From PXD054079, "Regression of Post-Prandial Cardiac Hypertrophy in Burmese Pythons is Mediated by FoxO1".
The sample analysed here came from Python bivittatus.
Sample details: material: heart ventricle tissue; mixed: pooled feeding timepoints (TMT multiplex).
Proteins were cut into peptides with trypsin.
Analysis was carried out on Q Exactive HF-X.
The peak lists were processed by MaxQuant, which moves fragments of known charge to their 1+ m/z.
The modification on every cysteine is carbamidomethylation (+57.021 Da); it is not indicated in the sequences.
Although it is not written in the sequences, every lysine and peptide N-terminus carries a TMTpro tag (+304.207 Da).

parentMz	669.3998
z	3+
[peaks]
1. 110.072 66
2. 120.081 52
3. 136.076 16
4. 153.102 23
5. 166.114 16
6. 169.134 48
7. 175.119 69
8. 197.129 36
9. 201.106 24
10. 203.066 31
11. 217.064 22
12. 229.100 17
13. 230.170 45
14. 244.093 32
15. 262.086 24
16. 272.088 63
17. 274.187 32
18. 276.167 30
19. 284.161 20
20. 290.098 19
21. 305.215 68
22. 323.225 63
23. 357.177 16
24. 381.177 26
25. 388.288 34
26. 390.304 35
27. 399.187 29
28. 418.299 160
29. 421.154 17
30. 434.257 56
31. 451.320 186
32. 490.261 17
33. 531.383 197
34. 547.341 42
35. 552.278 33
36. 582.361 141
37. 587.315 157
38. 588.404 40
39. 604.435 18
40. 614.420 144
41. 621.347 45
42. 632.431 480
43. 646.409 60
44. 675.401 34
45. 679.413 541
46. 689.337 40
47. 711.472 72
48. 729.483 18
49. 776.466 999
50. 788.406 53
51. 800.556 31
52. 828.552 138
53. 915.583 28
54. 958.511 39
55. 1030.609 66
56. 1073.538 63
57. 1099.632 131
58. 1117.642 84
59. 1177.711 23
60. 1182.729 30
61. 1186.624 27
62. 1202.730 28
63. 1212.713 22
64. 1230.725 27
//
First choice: LLTPVSDSLPPMK
Probability correct: 99%
Competing matches: none
Calculated mass: 2005.1779 Da
Share of listed intensity explained: 74%
Backbone bonds with an ion: 12 of 12
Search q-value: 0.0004
Precursor neutral mass: 2005.178 Da
Ion assignments:
169.134	internal-PV-CO
197.129	internal-PV
201.106	internal-PM-CO
203.066	internal-SD
229.100	internal-PM
272.088	internal-SDS-H2O
284.161	internal-PVS
290.098	internal-SDS
305.215	whole tag
390.304	a1
399.187	internal-PVSD
418.299	b1
451.320	y1
531.383	b2
582.361	y2
604.435	a3
614.420	b3-H2O
632.431	b3
679.413	y3
711.472	b4-H2O
729.483	b4
776.466	y4
800.556	a5
828.552	b5
915.583	b6
1030.609	b7
1099.632	b8-H2O
1117.642	b8
1202.730	a9
1212.713	b9-H2O
1230.725	b9